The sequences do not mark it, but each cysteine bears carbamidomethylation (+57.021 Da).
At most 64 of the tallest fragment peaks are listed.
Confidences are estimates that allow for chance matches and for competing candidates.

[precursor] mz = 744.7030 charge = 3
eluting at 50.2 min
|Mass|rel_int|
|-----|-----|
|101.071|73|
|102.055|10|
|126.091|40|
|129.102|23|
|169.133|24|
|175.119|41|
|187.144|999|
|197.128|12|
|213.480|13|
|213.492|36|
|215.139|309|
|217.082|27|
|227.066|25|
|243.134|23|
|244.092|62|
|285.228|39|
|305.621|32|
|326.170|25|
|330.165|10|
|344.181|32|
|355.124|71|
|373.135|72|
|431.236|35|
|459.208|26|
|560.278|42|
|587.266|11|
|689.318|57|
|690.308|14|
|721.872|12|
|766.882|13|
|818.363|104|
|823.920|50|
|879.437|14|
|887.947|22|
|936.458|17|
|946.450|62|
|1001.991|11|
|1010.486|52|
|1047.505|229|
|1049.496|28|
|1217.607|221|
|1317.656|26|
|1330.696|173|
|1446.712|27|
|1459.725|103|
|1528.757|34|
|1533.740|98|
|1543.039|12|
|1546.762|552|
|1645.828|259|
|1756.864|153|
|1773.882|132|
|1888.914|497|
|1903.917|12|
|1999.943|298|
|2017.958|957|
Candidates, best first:
1. TLEDQVSELK(+42.01)TKEEEQQR (0.99)
Modifications: acetylation on K10; Elemental formula: C92H154N26O38; Calculated monoisotopic mass: 2231.0917 Da; Matched intensity: 91%; Cleavages seen: 15 of 17; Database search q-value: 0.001; Protein: Myosin-1 (Myh1, Q5SX40); Taxon: Mus musculus; Order taken from the database: T1-L2
Fragment annotation:
101.071  immonium Q
102.055  immonium E
126.091  immonium K(ac)-NH3
175.119  y1
187.144  a2
197.128  b2-H2O
215.139  b2
217.082  int(SE)
243.134  int(LE)
244.092  int(DQ)
326.170  b3-H2O
330.165  int(SEL)
344.181  b3
355.124  int(EDQ-H2O)
373.135  int(EDQ)
431.236  y3
459.208  b4
560.278  y4
587.266  b5
689.318  y5
818.363  y6
936.458  y15-NH3 2+
946.450  y7
1047.505  y8
1217.607  y9
1330.696  y10
1459.725  y11
1528.757  y12-H2O
1546.762  y12
1645.828  y13
1756.864  y14-NH3
1773.882  y14
1888.914  y15
1999.943  y16-H2O
2017.958  y16

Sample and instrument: The sample is from Mus musculus. Sample details: genotype: PABPN1 knockdown (shRNA); extract: acetyl-lysine peptide enrichment. Digestion protease: trypsin. Instrument used: Q Exactive.